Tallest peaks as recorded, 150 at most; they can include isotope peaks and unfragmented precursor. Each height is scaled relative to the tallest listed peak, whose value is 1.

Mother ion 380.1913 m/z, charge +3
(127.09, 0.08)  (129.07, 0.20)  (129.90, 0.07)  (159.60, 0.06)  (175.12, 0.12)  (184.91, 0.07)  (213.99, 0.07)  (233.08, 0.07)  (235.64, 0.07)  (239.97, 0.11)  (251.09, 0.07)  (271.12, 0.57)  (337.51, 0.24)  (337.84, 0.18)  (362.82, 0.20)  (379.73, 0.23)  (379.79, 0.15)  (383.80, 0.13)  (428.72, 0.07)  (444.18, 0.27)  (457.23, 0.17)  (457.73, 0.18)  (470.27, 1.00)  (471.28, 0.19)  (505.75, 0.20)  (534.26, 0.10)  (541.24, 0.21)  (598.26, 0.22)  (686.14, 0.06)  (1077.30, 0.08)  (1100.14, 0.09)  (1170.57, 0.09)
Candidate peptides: {"AGPGDRDPPTR": "99%"}
Modifications: none; Elemental formula: C46H75N17O17; Calculated mass: 1137.5527 Da; Share of listed intensity explained: 57%; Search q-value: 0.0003; Protein's organism: Homo sapiens; Measured neutral mass: 1137.552 Da
Assigned peaks:
129.07: b2
175.12: y1
235.64: y4++
337.51: y9+++
337.84: y9+++ M+1
428.72: y7++
444.18: internal GDRD
457.23: y8++
457.73: y8++ M+1
470.27: y4
471.28: y4 M+1
505.75: y9++
534.26: y10++
541.24: internal PGDRD

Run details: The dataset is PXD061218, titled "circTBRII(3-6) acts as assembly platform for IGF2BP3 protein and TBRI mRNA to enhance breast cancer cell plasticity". The sample under study is from Homo sapiens. Conditions of this sample: strain: MDA-MB-231; material: cell lysate; extract: RNA pull-down with biotinylated antisense probe, on-bead tryptic digest. Digest: trypsin. Instrument used: Orbitrap Exploris 480. Fragmentation used: HCD.